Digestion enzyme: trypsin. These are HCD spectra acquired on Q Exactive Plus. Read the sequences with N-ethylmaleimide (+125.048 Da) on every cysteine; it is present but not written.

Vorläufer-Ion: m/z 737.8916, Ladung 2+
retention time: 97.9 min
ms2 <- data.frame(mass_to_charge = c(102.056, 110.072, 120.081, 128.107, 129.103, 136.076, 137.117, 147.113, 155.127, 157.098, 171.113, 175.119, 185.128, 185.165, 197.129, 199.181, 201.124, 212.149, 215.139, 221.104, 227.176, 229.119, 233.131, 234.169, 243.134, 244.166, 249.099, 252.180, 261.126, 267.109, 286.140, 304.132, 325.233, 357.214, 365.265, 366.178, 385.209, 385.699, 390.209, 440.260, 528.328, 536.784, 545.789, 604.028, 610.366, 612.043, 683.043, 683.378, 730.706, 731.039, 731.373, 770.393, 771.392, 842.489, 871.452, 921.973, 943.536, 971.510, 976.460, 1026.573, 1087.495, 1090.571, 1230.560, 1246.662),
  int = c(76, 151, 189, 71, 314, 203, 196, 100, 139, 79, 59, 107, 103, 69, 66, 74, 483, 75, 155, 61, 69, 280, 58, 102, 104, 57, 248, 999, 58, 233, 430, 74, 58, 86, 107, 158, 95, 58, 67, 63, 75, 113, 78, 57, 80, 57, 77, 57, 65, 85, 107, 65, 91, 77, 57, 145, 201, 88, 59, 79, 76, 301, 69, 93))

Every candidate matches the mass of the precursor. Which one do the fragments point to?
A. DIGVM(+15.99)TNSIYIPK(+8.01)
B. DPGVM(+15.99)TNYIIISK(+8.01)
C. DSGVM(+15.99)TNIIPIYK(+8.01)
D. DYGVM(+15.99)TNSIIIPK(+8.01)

Answer: A (DIGVM(+15.99)TNSIYIPK(+8.01)). Matched b and y fragment ions: 12 for A, 1 for B, 2 for C and 3 for D.

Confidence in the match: 99%
Identified fragments: 129.10 is GV-CO internal, 136.08 is Imm-Y, 137.12 is y1-H2O, 155.13 is y1, 157.10 is GV internal, 171.11 is IG internal, 201.12 is a2, 229.12 is b2, 234.17 is y2-H2O, 252.18 is y2, 286.14 is b3, 304.13 is GVM(+15.99) internal, 357.21 is a4, 365.27 is y3, 385.21 is b4, 528.33 is y4, 536.78 is y9-H2O²⁺, 545.79 is y9²⁺, 842.49 is y7, 943.54 is y8, 1026.57 is y9-CH4SO, 1090.57 is y9, 1246.66 is y11